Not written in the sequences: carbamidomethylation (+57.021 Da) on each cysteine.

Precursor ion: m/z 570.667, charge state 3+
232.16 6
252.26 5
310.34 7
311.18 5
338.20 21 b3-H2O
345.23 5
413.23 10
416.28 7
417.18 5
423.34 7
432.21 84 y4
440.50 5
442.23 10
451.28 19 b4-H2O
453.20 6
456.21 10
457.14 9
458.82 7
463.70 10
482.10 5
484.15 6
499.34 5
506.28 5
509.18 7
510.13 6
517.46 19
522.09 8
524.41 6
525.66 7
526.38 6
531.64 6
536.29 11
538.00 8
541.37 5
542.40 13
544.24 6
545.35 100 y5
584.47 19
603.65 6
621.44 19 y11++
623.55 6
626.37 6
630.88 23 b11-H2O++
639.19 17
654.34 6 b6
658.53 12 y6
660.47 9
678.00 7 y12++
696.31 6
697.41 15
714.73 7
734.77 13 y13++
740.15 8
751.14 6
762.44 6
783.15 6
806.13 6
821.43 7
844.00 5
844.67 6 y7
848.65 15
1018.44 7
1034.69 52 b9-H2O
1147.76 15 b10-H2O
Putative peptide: EILLKGPDWILGEVK (prob. 99%)
Modifications: none
Elemental formula: C81H132N18O22
Explained intensity: 48%
Backbone bonds with an ion: 8 of 14
Precursor neutral mass: 1708.979 Da
Order not fixed by the main ion series: E1-I2, K5-G6, P7-D8, G12-K15

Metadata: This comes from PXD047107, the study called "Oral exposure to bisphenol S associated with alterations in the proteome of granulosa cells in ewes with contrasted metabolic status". Sample from Ovis aries. Conditions of this sample: strain: Ile-de-France; material: granulosa cells from preovulatory follicles; fraction: gel band 3. The protease here was trypsin. Instrument of acquisition: LTQ Orbitrap Velos. Fragment masses are of low resolution, good to about 0.5 m/z.